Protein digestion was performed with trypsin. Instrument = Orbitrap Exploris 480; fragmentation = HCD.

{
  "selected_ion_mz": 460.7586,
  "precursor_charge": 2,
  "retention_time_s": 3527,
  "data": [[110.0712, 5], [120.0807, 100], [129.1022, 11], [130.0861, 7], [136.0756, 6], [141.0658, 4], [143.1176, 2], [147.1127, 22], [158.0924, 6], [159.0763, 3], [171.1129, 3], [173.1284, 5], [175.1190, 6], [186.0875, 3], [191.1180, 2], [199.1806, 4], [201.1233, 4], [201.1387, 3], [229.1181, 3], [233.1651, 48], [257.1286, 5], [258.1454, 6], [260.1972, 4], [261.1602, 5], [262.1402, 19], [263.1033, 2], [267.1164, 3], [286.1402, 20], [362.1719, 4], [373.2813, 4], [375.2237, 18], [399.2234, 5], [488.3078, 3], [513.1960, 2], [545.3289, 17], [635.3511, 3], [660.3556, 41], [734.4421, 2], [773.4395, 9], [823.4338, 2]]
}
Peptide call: DGIFILDK
Chance of being right: 98%
Monoisotopic mass: 919.5015 Da
Share of listed intensity explained: 65%
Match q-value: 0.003
Order not shown by the fragments: D1-I3
Fragment matches: 147.1127 y_1+, 262.1402 y_2+, 375.2237 y_3+, 488.3078 y_4+, 286.1402 b_3+, 129.1022 y_1-H2O+, 130.0861 y_1-NH3+, 258.1454 a_3+, 143.1176 int(GI-CO), 171.1129 int(GI), 201.1233 int(LD-CO), 229.1181 int(LD), 233.1651 int(IF-CO), 261.1602 int(IF), 120.0807 imm F